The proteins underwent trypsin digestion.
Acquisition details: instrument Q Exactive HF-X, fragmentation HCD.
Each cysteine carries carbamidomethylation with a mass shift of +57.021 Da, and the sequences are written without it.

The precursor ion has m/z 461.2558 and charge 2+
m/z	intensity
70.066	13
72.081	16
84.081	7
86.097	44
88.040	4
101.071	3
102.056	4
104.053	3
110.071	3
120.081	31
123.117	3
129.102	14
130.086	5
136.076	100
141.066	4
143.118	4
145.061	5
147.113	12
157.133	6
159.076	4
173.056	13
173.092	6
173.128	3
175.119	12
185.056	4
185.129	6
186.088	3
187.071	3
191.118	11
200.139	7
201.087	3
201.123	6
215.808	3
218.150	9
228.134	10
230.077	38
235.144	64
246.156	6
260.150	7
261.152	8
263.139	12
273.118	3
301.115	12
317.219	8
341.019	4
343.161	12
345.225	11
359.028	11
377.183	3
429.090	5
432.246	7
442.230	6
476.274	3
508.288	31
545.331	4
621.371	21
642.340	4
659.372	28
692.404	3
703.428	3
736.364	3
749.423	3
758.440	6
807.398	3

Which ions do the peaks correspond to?
72.081 immonium V, 84.081 immonium K-NH3, 86.097 immonium L/I, 88.040 immonium D, 129.102 y1-H2O, 130.086 y1-NH3, 136.076 immonium Y, 147.113 y1, 200.139 y2-H2O, 201.123 y2-NH3, 218.150 y2, 228.134 int NI, 235.144 a2, 263.139 b2, 317.219 y3, 343.161 int NID, 377.183 b3, 432.246 y4, 442.230 int VNID, 545.331 y5, 659.372 y6, 758.440 y7

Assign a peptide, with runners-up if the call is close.
YVNIDVAK
Certainty: 99%
Likely interfering peptide: DGGALYVAR/2 at m/z 461.24, with 173.056 b2, 175.119 y1, 230.077 b3, 246.156 y2, 301.115 b4, 345.225 y3, 508.288 y4, 621.371 y5